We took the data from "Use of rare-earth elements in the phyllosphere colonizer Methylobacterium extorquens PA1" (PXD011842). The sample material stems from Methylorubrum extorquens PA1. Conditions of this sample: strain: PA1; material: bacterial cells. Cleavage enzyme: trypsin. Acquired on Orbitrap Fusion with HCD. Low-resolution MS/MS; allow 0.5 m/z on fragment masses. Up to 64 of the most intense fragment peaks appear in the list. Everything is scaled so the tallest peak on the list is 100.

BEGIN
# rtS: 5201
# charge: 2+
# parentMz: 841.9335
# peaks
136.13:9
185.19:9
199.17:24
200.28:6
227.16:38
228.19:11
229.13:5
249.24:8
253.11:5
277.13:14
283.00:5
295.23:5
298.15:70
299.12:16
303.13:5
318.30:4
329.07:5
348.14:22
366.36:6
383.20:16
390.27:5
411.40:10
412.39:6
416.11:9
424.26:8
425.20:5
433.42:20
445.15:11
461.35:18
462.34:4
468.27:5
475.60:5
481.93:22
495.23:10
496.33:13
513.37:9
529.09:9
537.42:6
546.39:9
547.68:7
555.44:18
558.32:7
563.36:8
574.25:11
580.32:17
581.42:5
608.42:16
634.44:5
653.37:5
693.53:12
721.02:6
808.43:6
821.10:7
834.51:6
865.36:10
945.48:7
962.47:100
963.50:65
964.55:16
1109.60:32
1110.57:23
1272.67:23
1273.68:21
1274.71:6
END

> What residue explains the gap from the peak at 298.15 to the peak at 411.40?
The separation is 113.25, consistent with leucine or isoleucine (L/I) at residue mass 113.08.

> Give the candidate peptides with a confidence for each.
ILALYFPGDLC[+57.0215]STGR (99%)

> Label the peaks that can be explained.
136.13: Imm-Y, 199.17: a2, 227.16: b2, 298.15: b3, 383.20: a4, 411.40: b4, 424.26: y8-H2O^2+, 433.42: y8^2+, 481.93: y9^2+, 546.39: a5, 555.44: y10^2+, 563.36: y5-NH3, 574.25: b5, 580.32: y5, 581.42: y5 M+1, 808.43: y7, 865.36: y8, 945.48: y9-NH3, 962.47: y9, 963.50: y9 M+1, 1109.60: y10, 1110.57: y10 M+1, 1272.67: y11, 1273.68: y11 M+1